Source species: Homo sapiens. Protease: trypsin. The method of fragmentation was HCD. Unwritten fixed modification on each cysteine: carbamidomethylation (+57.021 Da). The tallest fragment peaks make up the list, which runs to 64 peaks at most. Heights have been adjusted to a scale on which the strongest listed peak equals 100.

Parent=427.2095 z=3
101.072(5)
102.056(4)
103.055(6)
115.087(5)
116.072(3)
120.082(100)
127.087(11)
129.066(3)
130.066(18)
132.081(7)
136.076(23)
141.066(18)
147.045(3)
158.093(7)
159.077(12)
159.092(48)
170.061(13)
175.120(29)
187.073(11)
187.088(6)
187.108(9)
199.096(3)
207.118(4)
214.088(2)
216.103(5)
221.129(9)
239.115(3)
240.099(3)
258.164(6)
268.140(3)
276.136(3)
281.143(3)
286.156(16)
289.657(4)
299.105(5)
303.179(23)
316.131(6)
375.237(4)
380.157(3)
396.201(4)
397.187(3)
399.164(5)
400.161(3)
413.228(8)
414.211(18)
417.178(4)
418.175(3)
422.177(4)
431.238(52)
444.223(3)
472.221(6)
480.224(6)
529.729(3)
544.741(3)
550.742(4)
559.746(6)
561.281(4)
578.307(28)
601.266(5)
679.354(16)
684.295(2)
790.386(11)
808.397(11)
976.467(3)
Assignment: ADVWETFQQR
Reliability: 0.99
PTMs: none
Molecular formula: C57H82N16O18
Error: +5.8 ppm
Backbone bonds with an ion: 7 of 9
Taxon: Homo sapiens
Observed mass: 1278.607 Da
Stretches of unproven order: A1-D2, V3-W4
Fragment assignments:
y1+ 175.120
y2+ 303.179
y3+ 431.238
y4+ 578.307
y4++ 289.657
y5+ 679.354
y6+ 808.397
b2+ 187.073
b4+ 472.221
b5+ 601.266
y1-NH3+ 158.093
y2-NH3+ 286.156
y3-H2O+ 413.228
y3-NH3+ 414.211
y4-NH3+ 561.281
y4-NH3++ 281.143
y6-H2O+ 790.386
y7-H2O+ 976.467
b6-H2O+ 684.295
a2+ 159.077
a4+ 444.223
int FQ 276.136
int WE 316.131
int WET 417.178
imm. Q 101.072
imm. E 102.056
imm. F 120.082
imm. W 159.092